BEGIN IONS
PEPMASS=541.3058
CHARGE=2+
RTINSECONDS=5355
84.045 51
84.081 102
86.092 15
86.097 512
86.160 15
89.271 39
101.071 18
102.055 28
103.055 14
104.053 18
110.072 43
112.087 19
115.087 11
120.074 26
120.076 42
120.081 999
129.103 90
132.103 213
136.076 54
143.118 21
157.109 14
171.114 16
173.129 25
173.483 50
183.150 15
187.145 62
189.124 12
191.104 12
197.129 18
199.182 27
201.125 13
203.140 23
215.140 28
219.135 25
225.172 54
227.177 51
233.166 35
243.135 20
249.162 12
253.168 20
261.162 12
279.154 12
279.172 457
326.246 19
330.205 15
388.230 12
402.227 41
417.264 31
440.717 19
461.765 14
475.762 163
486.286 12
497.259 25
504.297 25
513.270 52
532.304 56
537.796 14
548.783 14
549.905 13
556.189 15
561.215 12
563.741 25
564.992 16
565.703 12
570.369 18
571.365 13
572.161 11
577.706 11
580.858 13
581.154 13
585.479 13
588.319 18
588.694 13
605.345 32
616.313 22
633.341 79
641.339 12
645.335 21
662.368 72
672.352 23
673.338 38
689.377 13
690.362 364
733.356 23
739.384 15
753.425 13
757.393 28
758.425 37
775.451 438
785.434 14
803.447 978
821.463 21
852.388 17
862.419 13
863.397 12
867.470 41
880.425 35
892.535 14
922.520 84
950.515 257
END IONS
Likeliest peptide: RIFSEGIFL 0.99
Modified residues: none
Mass error: +0.2 ppm
Fragment matches:
120.081 F immonium
803.447 b7
86.097 L/I immonium
279.172 y2
775.451 a7
690.362 b6
950.515 b8
132.103 y1
475.762 b8(2+)
922.520 a8
633.341 b5
662.368 a6
532.304 precursor-H2O(2+)
84.045 E-H2O immonium
402.227 b7(2+)
673.338 b6-NH3
605.345 a5
417.264 b3
102.055 E immonium
504.297 b4
672.352 b6-H2O
616.313 b5-NH3
143.118 internal GI-CO
253.168 b2-NH3
112.087 R-NH3 immonium
171.114 internal GI
785.434 b7-H2O
261.162 y2-H2O
486.286 b4-H2O

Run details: Species of origin: Homo sapiens. Recorded for this sample: run type: fraction series; strain: SK-N-MC expressing HLA-A*02:01; material: cells; health: Ewing sarcoma; treatment: interferon gamma; dose: 100 IU/mL; time: 24 h; extract: HLA class I peptides (bb7.2 immunoprecipitation); fraction: 6. The peptides were analyzed without enzymatic digestion. The instrument was Orbitrap Fusion, and the fragmentation method was HCD.